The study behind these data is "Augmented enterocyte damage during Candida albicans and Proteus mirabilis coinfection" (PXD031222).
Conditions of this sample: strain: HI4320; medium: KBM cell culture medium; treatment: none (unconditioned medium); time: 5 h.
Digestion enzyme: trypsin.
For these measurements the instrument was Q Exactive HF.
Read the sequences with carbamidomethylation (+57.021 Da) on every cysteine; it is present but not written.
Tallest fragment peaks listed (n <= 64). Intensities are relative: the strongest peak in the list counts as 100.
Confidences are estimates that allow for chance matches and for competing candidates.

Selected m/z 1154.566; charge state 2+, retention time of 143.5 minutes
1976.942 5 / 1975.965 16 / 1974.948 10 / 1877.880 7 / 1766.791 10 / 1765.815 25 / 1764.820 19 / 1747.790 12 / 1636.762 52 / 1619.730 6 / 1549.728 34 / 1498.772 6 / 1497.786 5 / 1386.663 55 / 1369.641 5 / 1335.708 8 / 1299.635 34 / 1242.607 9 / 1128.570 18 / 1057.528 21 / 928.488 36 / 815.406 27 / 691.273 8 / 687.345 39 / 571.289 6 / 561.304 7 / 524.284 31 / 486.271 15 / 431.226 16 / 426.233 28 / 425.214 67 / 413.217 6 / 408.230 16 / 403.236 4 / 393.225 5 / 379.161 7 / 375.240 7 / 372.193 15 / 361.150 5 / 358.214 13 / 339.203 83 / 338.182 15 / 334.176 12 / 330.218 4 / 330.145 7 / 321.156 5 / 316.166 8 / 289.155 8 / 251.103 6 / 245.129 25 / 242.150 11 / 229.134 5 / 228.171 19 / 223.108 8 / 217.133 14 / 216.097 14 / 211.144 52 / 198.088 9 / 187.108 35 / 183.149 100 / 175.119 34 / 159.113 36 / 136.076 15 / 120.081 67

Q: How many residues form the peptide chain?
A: Residue count: 20.

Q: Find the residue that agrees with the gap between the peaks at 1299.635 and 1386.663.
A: The gap amounts to 87.028; the matching residue is serine (S) at residue mass 87.032.

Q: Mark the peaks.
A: 175.119 y1+ +R | 338.182 y2+ +Y | 425.214 y3+ +S | 524.284 y4+ +V | 687.345 y5+ +Y | 815.406 y6+ +Q | 928.488 y7+ +L | 1057.528 y8+ +E | 1128.570 y9+ +A | 1242.607 y10+ +N | 1299.635 y11+ +G | 1386.663 y12+ +S | 1549.728 y13+ +Y | 1636.762 y14+ +S | 1764.820 y15+ +Q | 1877.880 y16+ +I | 1974.948 y17+ +P | 187.108 b2+ +SV | 334.176 b3+ +F | 431.226 b4+ +P | 321.156 y2-NH3+ | 1369.641 y12-NH3+ | 1619.730 y14-NH3+ | 1747.790 y15-NH3+ | 316.166 b3-H2O+ | 413.217 b4-H2O+ | 159.113 a2+ | 403.236 a4+ | 183.149 int(PI-CO) | 198.088 int(QS-H2O) | 211.144 int(PI) | 216.097 int(QS) | 217.133 int(FP-CO) | 223.108 int(SY-CO) | 242.150 int(IQ) | 245.129 int(FP) | 251.103 int(SY) | 339.203 int(PIQ) | 358.214 int(FPI) | 361.150 int(QSY-H2O) | 379.161 int(QSY) | 426.233 int(PIQS) | 486.271 int(FPIQ) | 120.081 immonium F | 136.076 immonium Y | 1765.815 y15+ 13C | 1975.965 y17+ 13C

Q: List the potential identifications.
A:
1. SVFPIQSYSGNAELQYVSYR: 0.99

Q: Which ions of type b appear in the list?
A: b2, b3 and b4.

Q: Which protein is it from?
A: DNA-directed RNA polymerase subunit beta (rpoB, B4EYU9, Proteus mirabilis), residues 55 to 74.